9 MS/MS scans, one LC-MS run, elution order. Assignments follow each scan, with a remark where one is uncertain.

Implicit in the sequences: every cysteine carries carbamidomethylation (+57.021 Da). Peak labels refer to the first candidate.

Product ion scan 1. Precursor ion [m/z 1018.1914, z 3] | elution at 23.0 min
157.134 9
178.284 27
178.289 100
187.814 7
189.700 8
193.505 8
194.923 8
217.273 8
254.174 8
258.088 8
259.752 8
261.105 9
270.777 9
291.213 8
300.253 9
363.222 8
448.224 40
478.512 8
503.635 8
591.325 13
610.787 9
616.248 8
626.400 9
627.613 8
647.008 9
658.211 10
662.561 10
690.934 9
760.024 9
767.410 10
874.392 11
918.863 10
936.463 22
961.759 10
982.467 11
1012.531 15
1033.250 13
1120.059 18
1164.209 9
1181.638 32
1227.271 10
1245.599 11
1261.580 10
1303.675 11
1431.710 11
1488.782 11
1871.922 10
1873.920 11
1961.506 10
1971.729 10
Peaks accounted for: {"y_4": 448.224, "y_12": 1181.638, "y_12(2+)": 591.325, "b_17": 1871.922, "b_17(2+)": 936.463, "b_21(2+)": 1120.059, "a_2": 157.134}
Peptide: LARPGSDVALDDQLYQEPQAAPVAVPM[Oxidation]GK 60%

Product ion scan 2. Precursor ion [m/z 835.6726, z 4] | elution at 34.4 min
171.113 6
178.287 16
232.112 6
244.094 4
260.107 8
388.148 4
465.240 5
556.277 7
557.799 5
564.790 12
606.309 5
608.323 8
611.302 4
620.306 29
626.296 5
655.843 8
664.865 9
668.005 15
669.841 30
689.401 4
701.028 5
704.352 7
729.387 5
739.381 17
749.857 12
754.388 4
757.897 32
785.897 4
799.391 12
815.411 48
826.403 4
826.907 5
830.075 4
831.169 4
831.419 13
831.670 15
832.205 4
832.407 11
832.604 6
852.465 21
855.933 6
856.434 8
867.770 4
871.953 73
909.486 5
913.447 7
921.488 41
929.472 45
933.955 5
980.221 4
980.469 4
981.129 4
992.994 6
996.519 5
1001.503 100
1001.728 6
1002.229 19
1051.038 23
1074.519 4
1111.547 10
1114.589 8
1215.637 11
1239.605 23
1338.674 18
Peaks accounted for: {"y_8": 929.472, "y_8(2+)": 465.240, "y_10": 1114.589, "y_10(2+)": 557.799, "y_11": 1215.637, "y_11(2+)": 608.323, "y_12(2+)": 664.865, "y_13(2+)": 729.387, "y_14(2+)": 757.897, "y_15(2+)": 815.411, "y_16(2+)": 871.953, "y_17(2+)": 921.488, "y_18(2+)": 1001.503, "y_18(3+)": 668.005, "y_19(2+)": 1051.038, "y_19(3+)": 701.028, "y_23(3+)": 830.075, "y_24(3+)": 867.770, "b_5": 626.296, "b_6": 739.381, "b_7": 852.465, "b_8": 909.486, "b_9": 996.519, "b_10": 1111.547, "b_10(2+)": 556.277, "b_11": 1239.605, "b_11(2+)": 620.306, "b_12": 1338.674, "b_12(2+)": 669.841, "b_13(2+)": 749.857, "b_14(2+)": 799.391, "b_15(2+)": 855.933, "b_16(2+)": 913.447, "y_18-NH3(2+)": 992.994, "b_11-H2O(2+)": 611.302, "p-H2O(4+)": 831.169, "p-NH3(4+)": 831.419, "IG internal": 171.113, "VC-CO internal": 232.112, "DQ internal": 244.094, "VC internal": 260.107, "GSDQ internal": 388.148, "PDHLII internal": 689.401, "p-NH3(4+) iso1": 831.670, "b_15(2+) iso1": 856.434}
Peptide: YPDHLIIGSDQVCVLDGEITGKPLTEENAR 98%
Monoisotopic mass: 3338.6453 Da; Bonds covered: 17 of 29

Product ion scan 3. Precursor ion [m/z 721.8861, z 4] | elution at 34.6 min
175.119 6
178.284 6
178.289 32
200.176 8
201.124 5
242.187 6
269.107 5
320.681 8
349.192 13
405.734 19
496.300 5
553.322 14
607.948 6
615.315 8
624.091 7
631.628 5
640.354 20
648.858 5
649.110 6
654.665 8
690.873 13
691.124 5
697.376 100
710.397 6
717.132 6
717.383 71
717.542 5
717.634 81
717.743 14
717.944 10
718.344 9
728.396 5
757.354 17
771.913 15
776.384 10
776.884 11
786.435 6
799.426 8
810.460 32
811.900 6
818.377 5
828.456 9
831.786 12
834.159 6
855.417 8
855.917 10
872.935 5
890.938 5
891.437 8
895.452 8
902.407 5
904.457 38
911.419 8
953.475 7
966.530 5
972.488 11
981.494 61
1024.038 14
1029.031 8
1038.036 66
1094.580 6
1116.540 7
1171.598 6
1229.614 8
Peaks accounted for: {"y_1": 175.119, "y_4": 496.300, "y_5": 553.322, "y_6": 640.354, "y_6(2+)": 320.681, "y_7": 697.376, "y_7(2+)": 349.192, "y_8": 810.460, "y_8(2+)": 405.734, "y_15(2+)": 771.913, "y_16(2+)": 828.456, "y_18(2+)": 966.530, "y_23(3+)": 831.786, "y_23(4+)": 624.091, "y_24(4+)": 648.858, "b_6": 757.354, "b_8": 953.475, "b_9": 1116.540, "b_10": 1229.614, "b_10(2+)": 615.315, "b_15(2+)": 904.457, "b_17(2+)": 981.494, "b_17(3+)": 654.665, "b_18(2+)": 1038.036, "b_19(2+)": 1094.580, "b_15-H2O(2+)": 895.452, "b_17-H2O(2+)": 972.488, "b_18-H2O(2+)": 1029.031, "p-H2O(4+)": 717.383, "p-NH3(4+)": 717.634, "y_24(4+) iso1": 649.110}
Peptide: EYVHDIPVYLIVHDNPGLLGSGAHLR 99%
Monoisotopic mass: 2883.5032 Da; Bonds covered: 15 of 25

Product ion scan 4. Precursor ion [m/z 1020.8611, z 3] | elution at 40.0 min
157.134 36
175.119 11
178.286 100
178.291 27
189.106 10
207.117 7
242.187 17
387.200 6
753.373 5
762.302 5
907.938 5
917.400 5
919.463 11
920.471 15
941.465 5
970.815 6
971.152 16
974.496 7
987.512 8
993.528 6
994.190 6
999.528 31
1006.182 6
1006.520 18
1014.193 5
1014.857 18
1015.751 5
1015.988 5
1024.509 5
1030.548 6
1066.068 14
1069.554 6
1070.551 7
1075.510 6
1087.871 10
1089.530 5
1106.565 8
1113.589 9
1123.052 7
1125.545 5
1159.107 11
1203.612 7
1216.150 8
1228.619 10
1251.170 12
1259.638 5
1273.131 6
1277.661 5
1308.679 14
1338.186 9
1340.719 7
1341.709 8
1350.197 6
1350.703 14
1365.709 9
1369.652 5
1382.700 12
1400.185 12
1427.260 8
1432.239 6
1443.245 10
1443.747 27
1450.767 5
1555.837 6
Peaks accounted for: {"y_1": 175.119, "y_3": 387.200, "y_11": 1113.589, "y_12": 1228.619, "y_13": 1341.709, "y_15": 1555.837, "y_19(2+)": 1030.548, "y_20(2+)": 1066.068, "y_21(2+)": 1159.107, "y_23(2+)": 1251.170, "y_24(2+)": 1308.679, "b_13(2+)": 753.373, "b_17(2+)": 974.496, "p-CH4SO(3+)": 999.528, "p-H2O(3+)": 1014.857}
Peptide: TPVM[Oxidation]DALWANRPHTLIDASGLEVGLPDR 90%
Monoisotopic mass: 3059.5499 Da; Bonds covered: 11 of 27

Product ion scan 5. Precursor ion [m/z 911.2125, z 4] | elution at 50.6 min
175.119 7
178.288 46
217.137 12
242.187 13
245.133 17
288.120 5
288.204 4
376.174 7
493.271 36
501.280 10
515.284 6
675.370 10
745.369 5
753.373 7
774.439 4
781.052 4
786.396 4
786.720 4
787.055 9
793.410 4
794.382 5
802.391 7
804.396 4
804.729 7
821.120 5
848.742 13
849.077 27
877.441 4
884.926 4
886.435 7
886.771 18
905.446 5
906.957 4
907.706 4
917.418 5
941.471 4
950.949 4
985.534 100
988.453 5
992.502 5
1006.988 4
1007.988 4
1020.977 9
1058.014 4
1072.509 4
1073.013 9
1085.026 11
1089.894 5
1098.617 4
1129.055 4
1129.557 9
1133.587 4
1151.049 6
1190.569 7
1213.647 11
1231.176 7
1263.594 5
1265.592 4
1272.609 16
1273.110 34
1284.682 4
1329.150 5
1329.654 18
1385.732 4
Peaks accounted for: {"y_1": 175.119, "y_8": 985.534, "y_8(2+)": 493.271, "y_9": 1098.617, "b_19(2+)": 1073.013, "b_20(2+)": 1129.557, "b_20(3+)": 753.373, "b_23(2+)": 1272.609, "b_23(3+)": 848.742, "b_24(2+)": 1329.150, "b_24(3+)": 886.435, "b_10-NH3": 1190.569, "b_18-NH3(2+)": 1006.988, "b_23-H2O(2+)": 1263.594, "p-NH3(4+)": 906.957, "b_23(3+) iso1": 849.077, "b_24(3+) iso1": 886.771, "b_23(2+) iso1": 1273.110}
Peptide: DNLEIKSYMITSNGARVHDLDGNLIFAHNLDR 60%

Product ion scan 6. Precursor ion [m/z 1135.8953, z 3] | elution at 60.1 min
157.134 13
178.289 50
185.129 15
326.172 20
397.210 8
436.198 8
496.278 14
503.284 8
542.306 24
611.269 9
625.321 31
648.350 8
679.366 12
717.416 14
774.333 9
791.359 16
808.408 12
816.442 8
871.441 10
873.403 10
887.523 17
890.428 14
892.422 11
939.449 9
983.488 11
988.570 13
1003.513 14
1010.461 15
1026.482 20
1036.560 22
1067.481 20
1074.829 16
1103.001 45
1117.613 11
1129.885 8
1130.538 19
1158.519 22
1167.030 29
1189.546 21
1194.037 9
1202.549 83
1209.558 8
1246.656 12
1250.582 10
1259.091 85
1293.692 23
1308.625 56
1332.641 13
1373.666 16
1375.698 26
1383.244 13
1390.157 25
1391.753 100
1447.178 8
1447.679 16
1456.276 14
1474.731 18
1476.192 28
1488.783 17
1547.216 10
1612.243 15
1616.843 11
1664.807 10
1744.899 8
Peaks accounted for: {"y_6": 542.306, "y_7": 679.366, "y_8": 808.408, "y_9": 939.449, "y_10": 1026.482, "y_11": 1189.546, "y_13": 1373.666, "y_17(2+)": 871.441, "y_27(2+)": 1474.731, "b_15": 1664.807, "p-H2O(3+)": 1129.885}
Peptide: AVEGTPFECLKDAFVGPTLIAYSMEHPGAAAR 90%
Monoisotopic mass: 3404.6533 Da; Bonds covered: 9 of 31

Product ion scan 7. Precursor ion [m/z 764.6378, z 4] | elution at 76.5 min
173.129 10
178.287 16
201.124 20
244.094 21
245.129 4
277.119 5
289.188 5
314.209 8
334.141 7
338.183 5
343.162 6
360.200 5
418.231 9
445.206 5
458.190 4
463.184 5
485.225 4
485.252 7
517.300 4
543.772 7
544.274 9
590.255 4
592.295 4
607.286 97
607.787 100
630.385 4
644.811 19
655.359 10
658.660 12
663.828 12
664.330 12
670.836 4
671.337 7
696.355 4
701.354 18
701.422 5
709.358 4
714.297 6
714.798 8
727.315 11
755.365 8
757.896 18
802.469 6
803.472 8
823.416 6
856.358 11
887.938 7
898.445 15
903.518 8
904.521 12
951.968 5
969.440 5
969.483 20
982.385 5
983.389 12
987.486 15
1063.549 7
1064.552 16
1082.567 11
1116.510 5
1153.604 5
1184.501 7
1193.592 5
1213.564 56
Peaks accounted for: {"y_2": 338.183, "y_3": 485.252, "y_5": 655.359, "y_7": 898.445, "y_8": 969.483, "y_9": 1082.567, "y_10": 1153.604, "b_9(2+)": 543.772, "b_11(2+)": 644.811, "b_12(2+)": 701.354, "b_13(2+)": 757.896, "b_14(2+)": 823.416, "b_15(2+)": 887.938, "b_15(3+)": 592.295, "b_16(2+)": 951.968, "b_17(2+)": 987.486, "b_17(3+)": 658.660, "b_18(3+)": 696.355, "y_9-H2O": 1064.552, "b_4-NH3": 485.225, "b_9(2+) iso1": 544.274}
Peptide: NHIHVLEENMALLMEQAIANEGLFYR 99%
Monoisotopic mass: 3054.5055 Da; Bonds covered: 13 of 25

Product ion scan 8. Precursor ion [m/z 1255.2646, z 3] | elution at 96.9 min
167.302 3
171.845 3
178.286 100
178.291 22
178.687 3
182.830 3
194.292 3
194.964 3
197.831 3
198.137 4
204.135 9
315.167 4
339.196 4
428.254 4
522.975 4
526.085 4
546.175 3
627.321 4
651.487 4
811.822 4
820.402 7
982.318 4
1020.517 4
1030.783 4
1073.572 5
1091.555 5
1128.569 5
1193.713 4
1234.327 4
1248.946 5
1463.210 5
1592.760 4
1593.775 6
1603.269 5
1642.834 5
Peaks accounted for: {"y_2": 204.135, "y_8": 820.402, "y_10": 1020.517, "y_11": 1091.555, "b_3": 315.167, "b_4": 428.254}
Peptide: NTVLMPSYVNIGAYVDEGTM[Oxidation]VDTWATVGSCAQIGK 30% / NTVLM[Oxidation]PSYVNIGAYVDEGTMVDTWATVGSCAQIGK 30%
The peaks do not settle the modification site.

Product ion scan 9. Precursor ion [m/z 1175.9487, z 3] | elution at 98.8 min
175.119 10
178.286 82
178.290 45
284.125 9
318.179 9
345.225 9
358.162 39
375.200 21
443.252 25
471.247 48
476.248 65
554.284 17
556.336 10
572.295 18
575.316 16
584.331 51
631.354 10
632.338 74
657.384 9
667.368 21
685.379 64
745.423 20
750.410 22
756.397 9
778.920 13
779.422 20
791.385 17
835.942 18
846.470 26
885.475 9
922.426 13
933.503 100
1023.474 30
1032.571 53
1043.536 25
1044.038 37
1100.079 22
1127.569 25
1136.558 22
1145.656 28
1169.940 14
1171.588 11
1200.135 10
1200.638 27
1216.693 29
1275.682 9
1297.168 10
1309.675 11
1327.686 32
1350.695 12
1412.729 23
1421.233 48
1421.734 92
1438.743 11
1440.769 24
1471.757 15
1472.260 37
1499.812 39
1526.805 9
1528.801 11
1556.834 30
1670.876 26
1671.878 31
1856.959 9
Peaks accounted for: {"y_3": 318.179, "y_4": 375.200, "y_5": 476.248, "y_6": 575.316, "y_7": 632.338, "y_8": 745.423, "y_9": 846.470, "y_10": 933.503, "y_11": 1032.571, "y_12": 1145.656, "y_13": 1216.693, "y_16": 1499.812, "y_16(2+)": 750.410, "y_17": 1556.834, "y_17(2+)": 778.920, "y_18": 1670.876, "y_18(2+)": 835.942, "y_19(2+)": 885.475, "y_22(2+)": 1043.536, "y_23(2+)": 1100.079, "y_25(2+)": 1200.135, "y_29(2+)": 1421.233, "y_30(2+)": 1471.757, "b_3": 358.162, "b_4": 471.247, "b_5": 584.331, "b_6": 685.379, "b_10": 1127.569, "b_12": 1327.686, "b_13": 1440.769, "y_29-NH3(2+)": 1412.729, "b_6-H2O": 667.368, "b_12-H2O": 1309.675, "a_4": 443.252, "a_5": 556.336, "a_6": 657.384, "p-H2O(3+)": 1169.940, "PGE internal": 284.125, "y_17(2+) iso1": 779.422, "y_22(2+) iso1": 1044.038, "y_30(2+) iso1": 1472.260, "y_18 iso1": 1671.878}
Peptide: LEDIITPMDVSIIGCVVNGPGEALVSTLGVTGGNK 99%
Monoisotopic mass: 3524.8106 Da; Bonds covered: 22 of 34
Likely also present: GSMEEWQAMGVMNYEM[Oxidation]ESATLLTMCASQGLR [z=3] - y_1 175.119, y_3 345.225, y_6 631.354, y_7 791.385, y_8 922.426, y_9 1023.474, y_10 1136.558, y_12 1350.695, y_13 1421.734

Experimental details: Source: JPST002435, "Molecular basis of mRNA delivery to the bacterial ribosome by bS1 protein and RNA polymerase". Species sampled: Escherichia coli. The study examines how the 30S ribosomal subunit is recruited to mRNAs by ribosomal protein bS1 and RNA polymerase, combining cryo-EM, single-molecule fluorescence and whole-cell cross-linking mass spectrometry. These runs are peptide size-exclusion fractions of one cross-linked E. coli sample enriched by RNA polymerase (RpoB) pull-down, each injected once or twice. Sample details: fraction: peptide SEC fraction 6. Cleaved with trypsin. MS/MS on Orbitrap Fusion Lumos, fragmentation by HCD.